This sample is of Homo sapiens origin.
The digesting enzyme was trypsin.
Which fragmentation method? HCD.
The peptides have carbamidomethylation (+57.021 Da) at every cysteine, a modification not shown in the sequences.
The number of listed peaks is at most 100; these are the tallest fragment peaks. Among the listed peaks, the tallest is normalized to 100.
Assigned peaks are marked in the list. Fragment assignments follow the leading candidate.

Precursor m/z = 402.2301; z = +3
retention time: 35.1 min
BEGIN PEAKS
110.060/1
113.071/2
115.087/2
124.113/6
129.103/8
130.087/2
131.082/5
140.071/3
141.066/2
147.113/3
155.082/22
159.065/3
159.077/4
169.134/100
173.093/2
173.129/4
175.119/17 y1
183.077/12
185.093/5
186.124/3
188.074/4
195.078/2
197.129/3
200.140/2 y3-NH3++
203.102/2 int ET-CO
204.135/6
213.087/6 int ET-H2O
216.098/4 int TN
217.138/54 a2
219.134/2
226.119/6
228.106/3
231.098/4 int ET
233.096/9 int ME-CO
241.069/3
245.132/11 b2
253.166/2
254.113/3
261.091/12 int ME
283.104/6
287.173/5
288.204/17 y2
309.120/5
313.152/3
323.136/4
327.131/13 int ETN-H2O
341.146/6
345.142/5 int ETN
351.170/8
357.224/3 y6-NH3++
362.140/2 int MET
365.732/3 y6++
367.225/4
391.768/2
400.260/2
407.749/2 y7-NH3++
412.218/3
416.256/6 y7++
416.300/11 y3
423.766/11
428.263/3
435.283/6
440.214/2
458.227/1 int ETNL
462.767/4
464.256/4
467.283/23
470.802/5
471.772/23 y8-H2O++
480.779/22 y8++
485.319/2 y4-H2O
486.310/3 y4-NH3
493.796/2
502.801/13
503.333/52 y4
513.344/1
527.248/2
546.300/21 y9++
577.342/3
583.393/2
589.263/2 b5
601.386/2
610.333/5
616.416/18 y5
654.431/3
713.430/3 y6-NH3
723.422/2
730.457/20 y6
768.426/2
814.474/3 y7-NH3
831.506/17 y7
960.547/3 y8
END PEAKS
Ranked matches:
1. LMETNLSKLR [99%]
Formula: C51H93N15O16S; Precursor error: +3.3 ppm; Share of listed intensity explained: 51%; Bonds covered: 9 of 9; Source protein: Nuclear receptor-interacting protein 3 (NRIP3, Q9NQ35); Position in protein: 68-77